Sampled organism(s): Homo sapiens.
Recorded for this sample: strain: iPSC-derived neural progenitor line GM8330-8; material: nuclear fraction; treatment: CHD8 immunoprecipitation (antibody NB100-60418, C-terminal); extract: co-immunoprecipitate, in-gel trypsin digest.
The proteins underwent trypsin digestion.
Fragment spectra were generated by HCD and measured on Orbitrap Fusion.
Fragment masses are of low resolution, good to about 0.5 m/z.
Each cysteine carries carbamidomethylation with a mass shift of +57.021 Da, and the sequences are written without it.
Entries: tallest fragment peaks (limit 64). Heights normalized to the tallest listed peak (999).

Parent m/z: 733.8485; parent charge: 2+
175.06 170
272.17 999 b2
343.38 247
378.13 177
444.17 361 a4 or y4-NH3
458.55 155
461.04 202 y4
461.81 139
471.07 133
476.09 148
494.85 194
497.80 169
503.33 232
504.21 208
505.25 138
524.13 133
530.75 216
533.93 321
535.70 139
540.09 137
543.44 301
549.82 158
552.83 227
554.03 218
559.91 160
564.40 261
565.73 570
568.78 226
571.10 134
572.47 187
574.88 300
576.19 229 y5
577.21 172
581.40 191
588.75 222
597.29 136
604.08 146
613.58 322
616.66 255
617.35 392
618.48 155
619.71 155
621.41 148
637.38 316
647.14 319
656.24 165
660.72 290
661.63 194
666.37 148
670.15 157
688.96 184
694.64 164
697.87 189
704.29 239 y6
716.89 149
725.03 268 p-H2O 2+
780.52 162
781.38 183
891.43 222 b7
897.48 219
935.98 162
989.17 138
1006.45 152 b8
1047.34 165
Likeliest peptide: RN[+0.9840]AEQYKDQADK
Estimated confidence: 0.85
Alternatives: RNAEQ[+0.9840]YKDQADK (0.05)
Formula: C60H95N19O24 | Error: +1.8 ppm | Matched intensity: 19% | Protein's organism: Homo sapiens | Observed mass: 1465.682 Da | Order taken from the database: R1-N2, A3-Y6, Q9-K12